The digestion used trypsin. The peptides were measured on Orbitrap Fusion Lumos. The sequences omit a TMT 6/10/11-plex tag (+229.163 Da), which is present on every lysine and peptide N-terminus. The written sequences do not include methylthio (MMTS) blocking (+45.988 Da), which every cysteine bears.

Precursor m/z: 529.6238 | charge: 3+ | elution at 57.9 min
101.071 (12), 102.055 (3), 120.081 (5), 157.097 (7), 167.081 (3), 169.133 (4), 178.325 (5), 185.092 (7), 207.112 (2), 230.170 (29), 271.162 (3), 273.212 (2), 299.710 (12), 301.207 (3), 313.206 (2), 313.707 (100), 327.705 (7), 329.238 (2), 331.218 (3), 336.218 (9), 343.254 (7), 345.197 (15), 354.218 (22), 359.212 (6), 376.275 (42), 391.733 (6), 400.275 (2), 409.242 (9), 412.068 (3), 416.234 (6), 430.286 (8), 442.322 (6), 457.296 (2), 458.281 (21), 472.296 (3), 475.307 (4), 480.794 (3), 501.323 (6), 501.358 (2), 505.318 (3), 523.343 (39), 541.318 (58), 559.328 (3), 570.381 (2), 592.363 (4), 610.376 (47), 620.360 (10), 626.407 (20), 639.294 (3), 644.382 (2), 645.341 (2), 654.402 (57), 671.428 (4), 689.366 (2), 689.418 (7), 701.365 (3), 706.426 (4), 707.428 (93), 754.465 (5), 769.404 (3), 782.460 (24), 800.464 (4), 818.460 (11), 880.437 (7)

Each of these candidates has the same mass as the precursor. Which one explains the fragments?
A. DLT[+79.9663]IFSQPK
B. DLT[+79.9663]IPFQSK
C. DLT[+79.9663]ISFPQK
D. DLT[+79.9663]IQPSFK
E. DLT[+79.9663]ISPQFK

Option D. b and y ions matched: 4 for A, 4 for B, 4 for C, 9 for D and 5 for E.

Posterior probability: 0.99
Peak annotations:
376.275	y1
523.343	y2
610.376	y3
707.428	y4
354.218	y4^2
345.197	b1
458.281	b2
639.294	b3
880.437	b5
592.363	y3-H2O
689.418	y4-H2O
818.460	y5-NH3
409.242	y5-H2O^2
541.318	b3-H3PO4
654.402	b4-H3PO4
782.460	b5-H3PO4
430.286	a2
157.097	int PS-CO
167.081	int PS-H2O
185.092	int PS
101.071	imm(Q)
120.081	imm(F)
230.170	whole tag